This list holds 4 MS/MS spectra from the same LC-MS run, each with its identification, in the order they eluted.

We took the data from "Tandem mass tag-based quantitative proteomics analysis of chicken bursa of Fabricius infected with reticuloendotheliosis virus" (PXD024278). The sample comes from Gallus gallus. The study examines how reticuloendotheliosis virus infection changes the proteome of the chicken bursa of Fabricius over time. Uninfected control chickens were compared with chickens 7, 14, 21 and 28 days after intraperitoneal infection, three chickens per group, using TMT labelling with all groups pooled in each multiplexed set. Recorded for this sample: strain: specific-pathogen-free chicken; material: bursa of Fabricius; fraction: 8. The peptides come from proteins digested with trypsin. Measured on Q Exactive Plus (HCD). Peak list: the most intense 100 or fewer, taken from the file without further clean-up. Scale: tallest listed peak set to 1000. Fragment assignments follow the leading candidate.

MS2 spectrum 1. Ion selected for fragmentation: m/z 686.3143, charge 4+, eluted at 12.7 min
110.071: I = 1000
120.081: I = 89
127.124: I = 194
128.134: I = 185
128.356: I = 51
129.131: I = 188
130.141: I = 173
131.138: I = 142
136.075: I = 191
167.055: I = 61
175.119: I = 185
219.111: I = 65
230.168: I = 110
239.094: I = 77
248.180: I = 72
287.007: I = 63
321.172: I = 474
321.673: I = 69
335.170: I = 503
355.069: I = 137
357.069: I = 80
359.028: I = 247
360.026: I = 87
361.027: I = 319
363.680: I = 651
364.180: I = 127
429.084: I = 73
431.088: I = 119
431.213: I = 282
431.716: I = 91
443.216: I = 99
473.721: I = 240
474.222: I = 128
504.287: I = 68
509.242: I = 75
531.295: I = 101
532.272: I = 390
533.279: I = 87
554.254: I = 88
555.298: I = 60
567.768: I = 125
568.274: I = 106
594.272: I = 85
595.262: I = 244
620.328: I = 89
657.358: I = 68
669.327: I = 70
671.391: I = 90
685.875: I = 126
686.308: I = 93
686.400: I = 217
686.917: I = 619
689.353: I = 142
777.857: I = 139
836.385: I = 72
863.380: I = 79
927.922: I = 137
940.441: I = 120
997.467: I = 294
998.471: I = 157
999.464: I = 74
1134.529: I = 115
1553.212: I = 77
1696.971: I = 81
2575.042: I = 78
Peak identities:
imm(H)	110.071
imm(F)	120.081
reporter ion	127.124
reporter ion	128.134
reporter ion	129.131
reporter ion	130.141
reporter ion	131.138
imm(Y)	136.075
y1+	175.119
intact tag	230.168
b5++	335.170
b6++	363.680
b6++ M+1	364.180
y3+	443.216
b8++	473.721
b8++ M+1	474.222
b9++	509.242
b4+	532.272
b4+ M+1	533.279
y10++	567.768
y10++ M+1	568.274
b11++	595.262
b5+	669.327
p++++	686.308
y5+	689.353
y17++	863.380
y8+	940.441
y9+	997.467
y9+ M+1	998.471
y10+	1134.529
Proposed peptide: (+229.16)-GMGGHGYGAGDAGSGFHGGGHFVHMR 90%
Chemical formula: C115[13C]4H169N38[15N]O33S2 | Mass error: -0.4 ppm

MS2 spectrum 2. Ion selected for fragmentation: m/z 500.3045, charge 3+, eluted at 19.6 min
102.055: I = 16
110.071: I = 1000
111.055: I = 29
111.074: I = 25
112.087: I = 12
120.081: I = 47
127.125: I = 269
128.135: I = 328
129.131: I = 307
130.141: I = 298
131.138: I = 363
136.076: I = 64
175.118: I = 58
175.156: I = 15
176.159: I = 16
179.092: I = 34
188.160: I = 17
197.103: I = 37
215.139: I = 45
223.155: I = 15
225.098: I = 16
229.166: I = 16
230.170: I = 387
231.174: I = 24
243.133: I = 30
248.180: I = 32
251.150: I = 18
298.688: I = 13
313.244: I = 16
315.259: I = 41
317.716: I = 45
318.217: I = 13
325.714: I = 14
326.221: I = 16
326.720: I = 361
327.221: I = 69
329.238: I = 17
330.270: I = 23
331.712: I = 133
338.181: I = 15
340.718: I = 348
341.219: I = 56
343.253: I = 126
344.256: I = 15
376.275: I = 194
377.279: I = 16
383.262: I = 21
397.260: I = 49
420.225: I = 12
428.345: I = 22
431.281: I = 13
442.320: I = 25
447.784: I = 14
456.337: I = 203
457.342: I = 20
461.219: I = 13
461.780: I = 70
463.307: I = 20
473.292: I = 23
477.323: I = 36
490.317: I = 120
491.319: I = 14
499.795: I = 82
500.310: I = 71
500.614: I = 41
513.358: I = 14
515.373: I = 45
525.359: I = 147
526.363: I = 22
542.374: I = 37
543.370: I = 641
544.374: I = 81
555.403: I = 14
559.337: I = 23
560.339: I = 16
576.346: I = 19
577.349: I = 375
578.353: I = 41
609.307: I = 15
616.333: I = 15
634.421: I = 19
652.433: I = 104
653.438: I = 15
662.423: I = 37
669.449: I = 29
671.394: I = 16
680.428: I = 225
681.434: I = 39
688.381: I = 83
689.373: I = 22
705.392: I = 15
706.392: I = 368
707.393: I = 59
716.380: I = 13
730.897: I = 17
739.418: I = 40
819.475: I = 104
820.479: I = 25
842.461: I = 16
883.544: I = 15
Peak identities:
imm(E)	102.055
imm(H)	110.071
imm(H) M+1	111.074
reporter ion	127.125
reporter ion	128.135
reporter ion	129.131
reporter ion	130.141
reporter ion	131.138
int. SH-CO	197.103
int. LE-CO	215.139
int. HL-CO	223.155
int. SH	225.098
intact tag	230.170
intact tag M+1	231.174
int. LE	243.133
int. HL	251.150
a1+	315.259
b4-H2O++	331.712
int. LSH	338.181
b4++	340.718
b4++ M+1	341.219
b1+	343.253
b1+ M+1	344.256
y1+	376.275
y1+ M+1	377.279
b5++	397.260
a2+	428.345
b2+	456.337
b2+ M+1	457.342
b6++	461.780
y2-NH3+	473.292
y2+	490.317
y2+ M+1	491.319
a3+	515.373
b3-H2O+	525.359
b3-H2O+ M+1	526.363
b3+	543.370
b3+ M+1	544.374
y3-H2O+	559.337
y3-H2O+ M+1	560.339
y3+	577.349
y3+ M+1	578.353
a4+	652.433
a4+ M+1	653.438
b4-H2O+	662.423
b4+	680.428
b4+ M+1	681.434
y4-H2O+	688.381
y4+	706.392
y4+ M+1	707.393
y5+	819.475
y5+ M+1	820.479
Proposed peptide: (+229.16)-LLSHLESNK(+229.16) 99%
Chemical formula: C61[13C]8H117N15[15N]2O19 | Mass error: -0.3 ppm

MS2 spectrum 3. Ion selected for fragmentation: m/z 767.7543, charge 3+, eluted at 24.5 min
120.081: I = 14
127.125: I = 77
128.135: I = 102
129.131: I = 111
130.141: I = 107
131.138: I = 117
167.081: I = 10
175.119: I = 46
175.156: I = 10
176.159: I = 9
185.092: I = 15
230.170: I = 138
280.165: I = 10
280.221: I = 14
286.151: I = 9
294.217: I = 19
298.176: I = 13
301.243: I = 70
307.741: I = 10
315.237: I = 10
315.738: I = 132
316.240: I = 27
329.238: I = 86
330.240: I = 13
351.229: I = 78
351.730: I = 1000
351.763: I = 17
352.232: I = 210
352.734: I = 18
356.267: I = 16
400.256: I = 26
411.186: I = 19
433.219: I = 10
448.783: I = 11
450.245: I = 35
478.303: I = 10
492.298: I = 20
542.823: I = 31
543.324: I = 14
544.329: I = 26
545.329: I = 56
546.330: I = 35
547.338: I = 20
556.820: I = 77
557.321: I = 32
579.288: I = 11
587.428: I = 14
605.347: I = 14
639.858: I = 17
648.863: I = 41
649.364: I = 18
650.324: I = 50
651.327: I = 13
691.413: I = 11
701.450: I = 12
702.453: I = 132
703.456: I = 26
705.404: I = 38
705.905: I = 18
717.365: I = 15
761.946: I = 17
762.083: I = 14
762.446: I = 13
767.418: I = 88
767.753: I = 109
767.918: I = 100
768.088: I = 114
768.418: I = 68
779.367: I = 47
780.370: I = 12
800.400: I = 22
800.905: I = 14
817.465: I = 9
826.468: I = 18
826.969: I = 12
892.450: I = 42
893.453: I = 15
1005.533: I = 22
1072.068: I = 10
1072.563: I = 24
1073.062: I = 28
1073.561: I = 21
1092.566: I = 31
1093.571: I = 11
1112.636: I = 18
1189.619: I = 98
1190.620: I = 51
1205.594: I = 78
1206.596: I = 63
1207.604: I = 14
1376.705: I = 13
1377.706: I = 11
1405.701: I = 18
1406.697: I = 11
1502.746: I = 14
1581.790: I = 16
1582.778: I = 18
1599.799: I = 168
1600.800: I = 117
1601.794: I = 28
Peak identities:
imm(F)	120.081
reporter ion	127.125
reporter ion	128.135
reporter ion	129.131
reporter ion	130.141
reporter ion	131.138
int. PS-H2O	167.081
y1+	175.119
int. PS	185.092
intact tag	230.170
int. PSL-H2O	280.165
y2-NH3+	286.151
b1++	294.217
int. PSL	298.176
b2++	351.730
b2++ M+1	352.232
b2++ M+2	352.734
b3++	400.256
int. PPSE	411.186
y3-NH3+	433.219
b4++	448.783
y3+	450.245
b5++	492.298
b6++	556.820
b6++ M+1	557.321
y4+	579.288
b1+	587.428
b7++	605.347
b8-H2O++	639.858
b8++	648.863
b8++ M+1	649.364
y5+	650.324
y5+ M+1	651.327
b2+	702.453
b2+ M+1	703.456
b9++	705.404
b9++ M+1	705.905
b10++	761.946
b10++ M+1	762.446
p+++	767.753
p+++ M+1	768.088
p+++ M+2	768.418
y6+	779.367
y6+ M+1	780.370
y14++	800.400
y14++ M+1	800.905
b11-H2O++	817.465
b11++	826.468
b11++ M+1	826.969
y7+	892.450
y7+ M+1	893.453
y8+	1005.533
y9+	1092.566
y9+ M+1	1093.571
b6+	1112.636
y10+	1189.619
y10+ M+1	1190.620
y12+	1405.701
y12+ M+1	1406.697
y13+	1502.746
y14-H2O+	1581.790
y14-NH3+	1582.778
y14+	1599.799
y14+ M+1	1600.800
y14+ M+2	1601.794
Proposed peptide: (+229.16)-K(+229.16)DPPSEPSLLEAEFQR 99%
Chemical formula: C97[13C]8H167N23[15N]2O32 | Mass error: -0.3 ppm

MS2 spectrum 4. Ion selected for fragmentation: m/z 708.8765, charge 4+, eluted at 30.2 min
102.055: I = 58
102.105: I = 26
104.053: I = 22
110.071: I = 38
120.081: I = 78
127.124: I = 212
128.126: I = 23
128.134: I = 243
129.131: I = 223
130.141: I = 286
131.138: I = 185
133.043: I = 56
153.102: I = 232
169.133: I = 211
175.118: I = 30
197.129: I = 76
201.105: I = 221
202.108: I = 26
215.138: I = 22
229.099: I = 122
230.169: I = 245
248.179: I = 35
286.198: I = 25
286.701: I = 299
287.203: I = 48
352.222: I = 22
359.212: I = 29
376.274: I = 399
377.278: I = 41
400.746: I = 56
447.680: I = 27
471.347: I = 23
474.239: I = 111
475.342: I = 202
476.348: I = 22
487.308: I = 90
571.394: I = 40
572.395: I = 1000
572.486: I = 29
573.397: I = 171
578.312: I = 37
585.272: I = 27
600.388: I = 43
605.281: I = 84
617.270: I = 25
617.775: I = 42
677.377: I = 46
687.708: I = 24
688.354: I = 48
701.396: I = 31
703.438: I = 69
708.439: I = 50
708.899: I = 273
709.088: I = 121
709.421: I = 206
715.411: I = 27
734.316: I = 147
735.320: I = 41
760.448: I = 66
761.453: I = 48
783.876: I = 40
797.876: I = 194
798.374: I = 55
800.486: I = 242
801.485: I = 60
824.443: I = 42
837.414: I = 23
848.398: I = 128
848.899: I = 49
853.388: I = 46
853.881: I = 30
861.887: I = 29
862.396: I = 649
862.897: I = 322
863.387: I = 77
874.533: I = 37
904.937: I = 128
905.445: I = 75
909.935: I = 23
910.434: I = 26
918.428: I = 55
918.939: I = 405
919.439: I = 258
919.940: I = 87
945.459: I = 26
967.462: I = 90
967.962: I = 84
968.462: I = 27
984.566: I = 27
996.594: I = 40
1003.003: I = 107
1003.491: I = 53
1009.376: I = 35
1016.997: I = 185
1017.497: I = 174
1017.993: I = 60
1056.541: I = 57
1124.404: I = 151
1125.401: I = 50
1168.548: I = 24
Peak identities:
imm(E)	102.055
imm(M)	104.053
reporter ion	127.124
reporter ion	128.126
reporter ion	128.134
reporter ion	129.131
reporter ion	130.141
reporter ion	131.138
imm(C(cam))	133.043
int. PV-CO	169.133
int. PV	197.129
int. PM-CO	201.105
int. PM-CO M+1	202.108
int. PM	229.099
intact tag	230.169
y3++	286.701
y3++ M+1	287.203
y4++	352.222
b1+	359.212
y1+	376.274
y1+ M+1	377.278
y5++	400.746
int. LK(+229.16)	471.347
b2+	474.239
y2+	475.342
y2+ M+1	476.348
int. K(+229.16)E	487.308
y3+	572.395
y3+ M+1	573.397
int. LK(+229.16)E	600.388
b3+	605.281
int. DDLK(+229.16)	701.396
y4+	703.438
int. DLK(+229.16)E	715.411
b4+	734.316
b4+ M+1	735.320
b9++	797.876
b9++ M+1	798.374
y5+	800.486
y5+ M+1	801.485
b10-H2O++	853.388
b10++	862.396
b10++ M+1	862.897
b11-H2O++	909.935
b11-H2O++ M+1	910.434
b11++	918.939
b11++ M+1	919.439
b11++ M+2	919.940
b12++	967.462
b12++ M+1	967.962
b12++ M+2	968.462
b6+	1009.376
b13++	1016.997
b13++ M+1	1017.497
b13++ M+2	1017.993
b7+	1124.404
b7+ M+1	1125.401
Proposed peptide: (+229.16)-EDMEC(+57.02)DDLK(+229.16)ELPVPMPVK(+229.16) 99%
Chemical formula: C115[13C]12H209N24[15N]3O38S3 | Mass error: +1.5 ppm